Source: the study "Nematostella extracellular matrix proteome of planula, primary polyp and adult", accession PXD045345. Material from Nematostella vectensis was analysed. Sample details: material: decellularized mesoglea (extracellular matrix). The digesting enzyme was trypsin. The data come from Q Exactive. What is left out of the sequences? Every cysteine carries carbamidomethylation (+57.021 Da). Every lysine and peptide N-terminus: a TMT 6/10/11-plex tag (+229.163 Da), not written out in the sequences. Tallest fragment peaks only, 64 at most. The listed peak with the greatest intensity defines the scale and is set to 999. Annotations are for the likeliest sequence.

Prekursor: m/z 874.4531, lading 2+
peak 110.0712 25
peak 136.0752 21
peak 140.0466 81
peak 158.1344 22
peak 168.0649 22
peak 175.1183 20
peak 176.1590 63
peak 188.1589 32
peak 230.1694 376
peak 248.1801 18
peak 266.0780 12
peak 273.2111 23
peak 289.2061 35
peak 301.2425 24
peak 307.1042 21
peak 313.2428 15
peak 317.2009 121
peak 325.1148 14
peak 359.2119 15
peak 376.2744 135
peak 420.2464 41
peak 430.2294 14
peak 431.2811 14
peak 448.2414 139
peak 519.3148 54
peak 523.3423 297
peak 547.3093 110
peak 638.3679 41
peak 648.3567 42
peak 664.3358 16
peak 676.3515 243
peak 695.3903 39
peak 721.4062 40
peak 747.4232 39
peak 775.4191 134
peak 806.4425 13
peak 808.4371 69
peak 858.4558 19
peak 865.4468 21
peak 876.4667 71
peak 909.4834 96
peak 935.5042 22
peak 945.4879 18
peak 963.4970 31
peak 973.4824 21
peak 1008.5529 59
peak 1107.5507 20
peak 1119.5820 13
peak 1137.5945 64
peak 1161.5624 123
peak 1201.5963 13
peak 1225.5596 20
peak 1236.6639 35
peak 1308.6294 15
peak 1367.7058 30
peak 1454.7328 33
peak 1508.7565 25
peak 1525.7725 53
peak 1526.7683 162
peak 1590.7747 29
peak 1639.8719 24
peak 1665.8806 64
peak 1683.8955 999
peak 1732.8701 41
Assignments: 376.2744 y1 | 523.3423 y2 | 638.3679 y3 | 973.4824 y6 | 1201.5963 y8 | 317.2009 b1 | 448.2414 b2 | 547.3093 b3 | 676.3515 b4 | 775.4191 b5 | 876.4667 b6 | 963.4970 b7 | 1225.5596 b9 | 721.4062 y4-64 | 808.4371 y5-64 | 909.4834 y6-64 | 1008.5529 y7-64 | 1137.5945 y8-64 | 1236.6639 y9-64 | 1367.7058 y10-64 | 430.2294 b2-18 | 858.4558 b6-18 | 945.4879 b7-18 | 1161.5624 b9-64 | 1308.6294 b10-64 | 289.2061 a1 | 420.2464 a2 | 519.3148 a3 | 648.3567 a4 | 747.4232 a5 | 935.5042 a7 | 865.4468 precursor-18^2+ | 230.1694 intact tag
Sequence: SMVEVTSM[Oxidation]DFK, 0.99
Chemical formula: C70[13C]8H128N14[15N]2O24S2; Monoisotopic mass: 1746.8938 Da; Error: -1.2 ppm; Bond coverage: 10 of 10; Observed mass: 1746.892 Da; Residues whose order the peaks leave open: none